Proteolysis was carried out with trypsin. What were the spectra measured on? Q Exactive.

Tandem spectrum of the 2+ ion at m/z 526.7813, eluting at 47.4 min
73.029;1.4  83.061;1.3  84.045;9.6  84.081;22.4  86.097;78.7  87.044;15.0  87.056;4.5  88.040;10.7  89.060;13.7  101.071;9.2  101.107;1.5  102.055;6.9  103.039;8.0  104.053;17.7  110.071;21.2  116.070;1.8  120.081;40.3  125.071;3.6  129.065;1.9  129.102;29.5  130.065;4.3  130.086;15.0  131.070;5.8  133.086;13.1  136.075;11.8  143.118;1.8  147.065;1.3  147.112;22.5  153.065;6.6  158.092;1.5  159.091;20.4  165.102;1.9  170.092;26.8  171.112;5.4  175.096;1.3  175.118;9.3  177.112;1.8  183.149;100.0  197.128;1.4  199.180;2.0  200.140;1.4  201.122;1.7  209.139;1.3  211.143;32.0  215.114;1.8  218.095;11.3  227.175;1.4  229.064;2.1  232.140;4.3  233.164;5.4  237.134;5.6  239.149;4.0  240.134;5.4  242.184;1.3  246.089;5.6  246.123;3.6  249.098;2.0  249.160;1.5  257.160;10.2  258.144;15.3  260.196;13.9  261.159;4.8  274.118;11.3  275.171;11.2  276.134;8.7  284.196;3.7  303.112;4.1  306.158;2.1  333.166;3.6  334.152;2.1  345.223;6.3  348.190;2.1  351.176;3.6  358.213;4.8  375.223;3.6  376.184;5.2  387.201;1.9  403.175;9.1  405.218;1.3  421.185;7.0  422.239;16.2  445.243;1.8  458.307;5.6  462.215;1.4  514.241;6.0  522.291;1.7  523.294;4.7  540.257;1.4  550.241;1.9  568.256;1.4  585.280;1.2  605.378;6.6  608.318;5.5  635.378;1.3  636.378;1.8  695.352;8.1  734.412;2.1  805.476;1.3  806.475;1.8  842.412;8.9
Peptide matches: {"PLFSWFQK": "99%"}
Theoretical neutral mass: 1051.5491 Da
Bonds covered: 6 of 7
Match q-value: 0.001
Identified fragments: 183.149 = a_2; 86.097 = imm L/I; 120.081 = imm F; 211.143 = b_2; 129.102 = y_1-H2O; 147.112 = y_1; 84.081 = imm K-NH3; 159.091 = imm W; 422.239 = y_3; 258.144 = y_2-NH3; 130.086 = y_1-NH3; 274.118 = int(SW); 275.171 = y_2; 257.160 = y_2-H2O; 84.045 = imm Q-NH3; 101.071 = imm Q; 403.175 = int(FSW-H2O); 842.412 = y_6; 276.134 = int(FQ); 695.352 = y_5; 421.185 = int(FSW); 608.318 = y_4; 233.164 = int(LF-CO); 261.159 = int(LF); 358.213 = b_3; 246.123 = int(SW-CO); 348.190 = int(LFS); 306.158 = int(WF-CO); 334.152 = int(WF); 445.243 = b_4; 101.107 = imm K; 462.215 = int(WFQ); 568.256 = int(FSWF)